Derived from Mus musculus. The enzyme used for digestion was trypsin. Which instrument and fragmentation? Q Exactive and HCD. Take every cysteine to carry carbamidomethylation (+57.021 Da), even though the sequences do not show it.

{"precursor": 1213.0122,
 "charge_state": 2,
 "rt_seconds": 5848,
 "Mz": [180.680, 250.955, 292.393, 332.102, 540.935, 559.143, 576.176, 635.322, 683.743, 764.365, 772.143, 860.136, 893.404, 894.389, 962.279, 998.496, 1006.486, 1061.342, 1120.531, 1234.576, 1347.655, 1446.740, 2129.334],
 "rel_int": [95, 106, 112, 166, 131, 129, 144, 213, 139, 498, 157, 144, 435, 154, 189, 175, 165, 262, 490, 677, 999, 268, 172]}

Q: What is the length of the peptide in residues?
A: 20 residues.

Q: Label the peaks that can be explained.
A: b3 (332.102); b5-NH3 (559.143); b5 (576.176); y5 (635.322); y6 (764.365); y7 (893.404); b8-NH3 (962.279); y8 (1006.486); b9-NH3 (1061.342); y9 (1120.531); y10 (1234.576); y11 (1347.655); y12 (1446.740)

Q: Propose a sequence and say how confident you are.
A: CGNEDCENVLNNLEECSQIK - confident

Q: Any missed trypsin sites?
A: No missed cleavages.

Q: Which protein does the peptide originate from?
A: Receptor-type tyrosine-protein phosphatase C (Ptprc, P06800), residues 235 to 254 (not unique: other genes encoding it, 1).

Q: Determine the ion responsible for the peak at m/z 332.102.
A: The annotation at m/z 332.102 is b3, which stands for the first 3 residues (CGN), charge 1+.